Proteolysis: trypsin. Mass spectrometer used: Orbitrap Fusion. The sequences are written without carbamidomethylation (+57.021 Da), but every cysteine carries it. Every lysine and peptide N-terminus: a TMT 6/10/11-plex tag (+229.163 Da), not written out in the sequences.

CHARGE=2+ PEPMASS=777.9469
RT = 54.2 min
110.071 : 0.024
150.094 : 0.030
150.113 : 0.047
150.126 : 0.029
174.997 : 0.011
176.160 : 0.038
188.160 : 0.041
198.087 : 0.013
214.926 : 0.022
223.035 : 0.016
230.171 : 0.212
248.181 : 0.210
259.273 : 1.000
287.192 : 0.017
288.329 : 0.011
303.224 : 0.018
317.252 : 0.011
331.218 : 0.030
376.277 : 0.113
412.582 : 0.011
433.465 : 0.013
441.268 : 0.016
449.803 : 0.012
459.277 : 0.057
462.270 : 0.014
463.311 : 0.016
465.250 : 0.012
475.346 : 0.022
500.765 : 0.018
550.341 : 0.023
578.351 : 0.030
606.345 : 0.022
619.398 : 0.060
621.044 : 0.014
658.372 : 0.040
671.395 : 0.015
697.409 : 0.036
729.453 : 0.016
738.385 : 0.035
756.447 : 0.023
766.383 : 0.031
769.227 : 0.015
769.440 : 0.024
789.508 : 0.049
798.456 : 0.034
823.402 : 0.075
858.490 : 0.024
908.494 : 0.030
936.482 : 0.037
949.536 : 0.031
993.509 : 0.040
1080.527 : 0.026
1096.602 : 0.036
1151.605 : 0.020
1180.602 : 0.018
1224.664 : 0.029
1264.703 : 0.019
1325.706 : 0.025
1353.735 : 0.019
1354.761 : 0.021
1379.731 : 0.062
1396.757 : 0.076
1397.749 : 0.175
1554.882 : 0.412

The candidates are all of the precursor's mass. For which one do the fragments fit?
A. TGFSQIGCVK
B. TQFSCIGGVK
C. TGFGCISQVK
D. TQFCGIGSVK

Best fit: D
Matched b and y ions per candidate: 5 for A, 9 for B, 5 for C and 15 for D.

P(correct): 0.90
Identified fragments: 230.171: intact tag | 303.224: a1 | 331.218: b1 | 376.277: y1 | 441.268: b2-H2O | 459.277: b2 | 475.346: y2 | 578.351: a3 | 606.345: b3 | 619.398: y4 | 738.385: a4 | 766.383: b4 | 769.440: precursor-NH3++ | 789.508: y6 | 823.402: b5 | 908.494: a6 | 936.482: b6 | 949.536: y7 | 993.509: b7 | 1080.527: b8 | 1096.602: y8 | 1224.664: y9 | 1554.882: precursor